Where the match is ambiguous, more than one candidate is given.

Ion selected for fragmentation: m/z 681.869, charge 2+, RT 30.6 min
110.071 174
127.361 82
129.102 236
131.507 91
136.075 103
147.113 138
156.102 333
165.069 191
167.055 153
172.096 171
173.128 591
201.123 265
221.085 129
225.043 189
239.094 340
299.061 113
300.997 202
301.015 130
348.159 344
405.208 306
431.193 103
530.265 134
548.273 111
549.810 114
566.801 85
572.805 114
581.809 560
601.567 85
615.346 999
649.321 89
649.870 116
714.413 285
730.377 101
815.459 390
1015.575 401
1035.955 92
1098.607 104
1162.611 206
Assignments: y1-18 (129.102) | y1 (147.113) | a2 (173.128) | b2 (201.123) | b3 (348.159) | y4 (405.208) | b4-18 (530.265) | b4 (548.273) | y10-64(2+) (549.810) | y10-18(2+) (572.805) | y10(2+) (581.809) | y6 (615.346) | b5 (649.321) | p-64(2+) (649.870) | y7 (714.413) | b6-18 (730.377) | y8 (815.459) | y9 (1015.575) | y10-64 (1098.607) | y10 (1162.611)
Top candidate: TVM(+15.99)K(+72.02)TVPIGSNK
How sure: strong, 90%
PTMs: oxidation on M3 and lactylation on K4; Elemental formula: C58H103N15O20S; Monoisotopic mass: 1361.7225 Da; Explained intensity: 67%; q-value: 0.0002

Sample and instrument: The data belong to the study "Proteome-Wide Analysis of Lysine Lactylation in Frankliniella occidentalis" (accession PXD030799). The sample was obtained from Frankliniella sp. BIOUG14947-G11. Whole thrips ground in liquid nitrogen, urea lysis, TCA precipitation, trypsin digestion, anti-L-lactyllysine antibody immunoaffinity enrichment; nanoLC reversed-phase C18, 60 min gradient, Orbitrap data-dependent MS/MS (HCD). Sample conditions: material: whole insect; extract: anti-lactyllysine immunoaffinity enrichment. The proteins had been digested by trypsin. Which instrument and fragmentation? Q Exactive HF and HCD.